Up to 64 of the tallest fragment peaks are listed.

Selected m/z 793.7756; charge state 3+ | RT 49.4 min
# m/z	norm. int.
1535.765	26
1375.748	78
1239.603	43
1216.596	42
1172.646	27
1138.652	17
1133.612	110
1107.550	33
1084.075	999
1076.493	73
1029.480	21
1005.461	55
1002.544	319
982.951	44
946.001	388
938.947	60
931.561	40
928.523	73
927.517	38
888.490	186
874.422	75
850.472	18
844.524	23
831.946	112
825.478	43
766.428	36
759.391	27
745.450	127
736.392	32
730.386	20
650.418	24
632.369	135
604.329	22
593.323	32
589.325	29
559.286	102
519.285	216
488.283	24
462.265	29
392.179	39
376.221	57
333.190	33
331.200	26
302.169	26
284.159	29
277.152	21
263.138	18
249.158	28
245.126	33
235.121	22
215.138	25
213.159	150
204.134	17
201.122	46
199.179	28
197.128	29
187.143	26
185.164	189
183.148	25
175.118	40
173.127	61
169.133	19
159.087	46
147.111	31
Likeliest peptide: IVYLDIMRPFAESVLLGSISR
Assignment confidence: 99%
Modified residues: none; Chemical formula: C109H179N27O30S; Calculated monoisotopic mass: 2378.3032 Da; Bond coverage: 15 of 20; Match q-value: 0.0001; Order taken from the database: P9-E12, S18-S20
Annotated peaks: 175.118: y1; 462.265: y4; 519.285: y5; 632.369: y6; 745.450: y7; 844.524: y8; 931.561: y9; 1375.748: y13; 766.428: y14++; 831.946: y15++; 888.490: y16++; 946.001: y17++; 1002.544: y18++; 1084.075: y19++; 1133.612: y20++; 213.159: b2; 376.221: b3; 604.329: b5; 245.126: y2-NH3; 759.391: b13-H2O++; 185.164: a2; 173.127: int. SI-CO; 201.122: int. SI; 249.158: int. YL-CO; 263.138: int. VY; 277.152: int. YL; 392.179: int. YLD

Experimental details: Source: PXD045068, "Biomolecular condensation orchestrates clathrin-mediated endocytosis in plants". Sample species: Arabidopsis thaliana. Sample conditions: strain: PSB-D; material: cell suspension culture. Protease: trypsin. Spectra from Q Exactive.